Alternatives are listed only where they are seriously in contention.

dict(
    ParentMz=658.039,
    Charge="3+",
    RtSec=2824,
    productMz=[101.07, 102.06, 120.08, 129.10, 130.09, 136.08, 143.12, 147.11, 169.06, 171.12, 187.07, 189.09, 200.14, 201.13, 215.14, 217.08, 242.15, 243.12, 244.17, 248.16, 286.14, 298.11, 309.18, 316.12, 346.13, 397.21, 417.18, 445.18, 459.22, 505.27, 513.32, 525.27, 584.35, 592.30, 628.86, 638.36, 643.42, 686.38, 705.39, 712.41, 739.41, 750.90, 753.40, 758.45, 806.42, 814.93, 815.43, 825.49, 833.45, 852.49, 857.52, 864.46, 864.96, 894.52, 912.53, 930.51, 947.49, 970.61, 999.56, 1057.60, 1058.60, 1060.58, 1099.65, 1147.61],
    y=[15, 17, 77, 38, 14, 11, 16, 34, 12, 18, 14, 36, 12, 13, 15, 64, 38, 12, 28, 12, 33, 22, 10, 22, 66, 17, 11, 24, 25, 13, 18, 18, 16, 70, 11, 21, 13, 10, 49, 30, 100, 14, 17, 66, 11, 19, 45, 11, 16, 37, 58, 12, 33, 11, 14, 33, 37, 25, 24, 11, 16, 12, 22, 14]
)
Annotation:
y1	147.11
y2	248.16
y4	505.27
y5	592.30
y6	705.39
y7	833.45
y8	947.49
y9	1060.58
y10	1147.61
b2	200.14
b6	584.35
b7	712.41
b8	825.49
b9	912.53
y1-H2O	129.10
y1-NH3	130.09
b9-H2O	894.52
immonium Q	101.07
immonium E	102.06
Sequence: AKEALAQLSLNQLSEQTK
Confidence: 0.99
Calculated monoisotopic mass: 1971.0637 Da | Cleavages seen: 12 of 17 | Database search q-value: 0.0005
Looks chimeric with: EGEFITIQSYK/2 at m/z 657.84, with b2 187.07, b3 316.12, y3 397.21, y4 525.27, y5 638.36, y6 739.41, y7 852.49, y8 999.56

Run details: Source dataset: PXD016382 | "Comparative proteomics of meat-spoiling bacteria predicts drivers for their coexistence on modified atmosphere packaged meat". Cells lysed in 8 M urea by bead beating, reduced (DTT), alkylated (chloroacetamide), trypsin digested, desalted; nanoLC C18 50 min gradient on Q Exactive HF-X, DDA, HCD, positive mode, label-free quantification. The protease used was trypsin. The spectra come from Q Exactive HF-X, and fragmentation was by HCD.